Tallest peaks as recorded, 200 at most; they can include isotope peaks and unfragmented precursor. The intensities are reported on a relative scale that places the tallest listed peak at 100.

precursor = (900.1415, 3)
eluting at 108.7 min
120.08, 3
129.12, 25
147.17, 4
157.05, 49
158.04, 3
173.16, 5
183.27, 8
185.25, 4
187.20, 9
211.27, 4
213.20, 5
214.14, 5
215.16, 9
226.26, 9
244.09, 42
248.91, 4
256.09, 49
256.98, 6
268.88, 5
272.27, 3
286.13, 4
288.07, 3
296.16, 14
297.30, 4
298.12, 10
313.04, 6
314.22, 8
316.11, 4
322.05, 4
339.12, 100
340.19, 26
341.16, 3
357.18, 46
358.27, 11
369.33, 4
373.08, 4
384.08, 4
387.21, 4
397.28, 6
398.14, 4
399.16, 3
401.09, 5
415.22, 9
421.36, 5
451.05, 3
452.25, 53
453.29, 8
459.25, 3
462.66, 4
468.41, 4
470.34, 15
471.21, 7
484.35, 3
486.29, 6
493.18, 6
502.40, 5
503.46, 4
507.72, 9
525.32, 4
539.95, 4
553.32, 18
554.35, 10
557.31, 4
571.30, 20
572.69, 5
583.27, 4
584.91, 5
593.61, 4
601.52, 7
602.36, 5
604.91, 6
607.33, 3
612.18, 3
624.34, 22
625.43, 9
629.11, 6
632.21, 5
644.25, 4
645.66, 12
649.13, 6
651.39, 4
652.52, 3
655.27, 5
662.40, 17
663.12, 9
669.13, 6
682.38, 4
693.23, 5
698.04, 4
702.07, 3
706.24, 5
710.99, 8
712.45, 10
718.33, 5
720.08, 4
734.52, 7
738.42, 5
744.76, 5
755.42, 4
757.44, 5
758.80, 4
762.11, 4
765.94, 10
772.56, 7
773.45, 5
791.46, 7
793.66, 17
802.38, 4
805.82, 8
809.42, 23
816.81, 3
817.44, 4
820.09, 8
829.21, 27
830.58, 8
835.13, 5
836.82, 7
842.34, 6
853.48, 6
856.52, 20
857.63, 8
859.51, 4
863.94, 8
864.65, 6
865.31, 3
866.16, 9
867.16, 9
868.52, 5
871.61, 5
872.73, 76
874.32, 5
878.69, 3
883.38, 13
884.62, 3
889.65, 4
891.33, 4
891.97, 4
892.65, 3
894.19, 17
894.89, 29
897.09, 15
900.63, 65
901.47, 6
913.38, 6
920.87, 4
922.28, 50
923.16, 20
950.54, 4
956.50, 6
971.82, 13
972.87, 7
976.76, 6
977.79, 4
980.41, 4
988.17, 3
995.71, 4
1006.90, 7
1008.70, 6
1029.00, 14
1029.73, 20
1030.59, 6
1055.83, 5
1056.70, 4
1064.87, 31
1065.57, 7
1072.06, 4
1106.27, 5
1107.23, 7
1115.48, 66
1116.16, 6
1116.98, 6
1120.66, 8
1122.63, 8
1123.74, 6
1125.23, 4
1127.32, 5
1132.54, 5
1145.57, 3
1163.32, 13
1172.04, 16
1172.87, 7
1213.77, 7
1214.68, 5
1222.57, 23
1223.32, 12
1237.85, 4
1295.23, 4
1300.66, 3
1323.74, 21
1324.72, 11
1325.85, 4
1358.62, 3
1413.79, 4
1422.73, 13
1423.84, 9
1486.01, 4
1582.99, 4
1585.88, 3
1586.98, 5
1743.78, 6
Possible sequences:
- [Carbamyl]-LVTLTADVVSAYVSNNHVQSAELPK (confidence 85%)
- anything else (confidence 15%)
Mods: carbamylation on the N-terminus
Formula: C118H192N32O40
Mass error: +2.0 ppm
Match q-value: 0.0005
Measured neutral mass: 2697.403 Da
Order not shown by the fragments: T3-L4, S14-N15, N16-Q19, E22-L23
Interpreted peaks: 129.12 a1 or y1-H2O; 147.17 y1; 157.05 b1; 244.09 y2; 256.09 b2; 339.12 b3-H2O or y3-H2O; 357.18 y3 or b3; 452.25 b4-H2O; 453.29 b4-H2O 13C; 470.34 b4; 486.29 y4; 553.32 b5-H2O; 557.31 y5; 571.30 b5; 624.34 b6-H2O; 625.43 b6-H2O 13C; 644.25 y6; 662.40 y12++; 757.44 b7; 793.66 y14++; 829.21 y15++; 853.48 y8-H2O; 856.52 b8; 857.63 b8 13C; 872.73 y16++; 894.19 parent-H2O+++; 922.28 y17++; 971.82 y18++; 1029.00 y19++; 1064.87 y20++; 1115.48 y21++; 1122.63 y10; 1123.74 y10 13C; 1172.04 y22++ or b22++; 1222.57 y23++; 1323.74 y12; 1324.72 y12 13C; 1422.73 y13; 1423.84 y13 13C; 1743.78 y16

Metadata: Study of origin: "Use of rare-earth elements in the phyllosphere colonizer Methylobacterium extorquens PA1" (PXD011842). The sample was sourced from Methylorubrum extorquens PA1. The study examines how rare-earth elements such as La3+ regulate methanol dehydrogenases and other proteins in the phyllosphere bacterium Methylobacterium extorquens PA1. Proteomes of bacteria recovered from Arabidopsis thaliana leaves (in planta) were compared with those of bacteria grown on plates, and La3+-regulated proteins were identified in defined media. The sample: strain: PA1; material: bacterial cells. The protease here was trypsin. Spectra were acquired by HCD fragmentation; the instrument was Orbitrap Fusion. Fragments were measured at unit resolution, so match them within 0.5 m/z.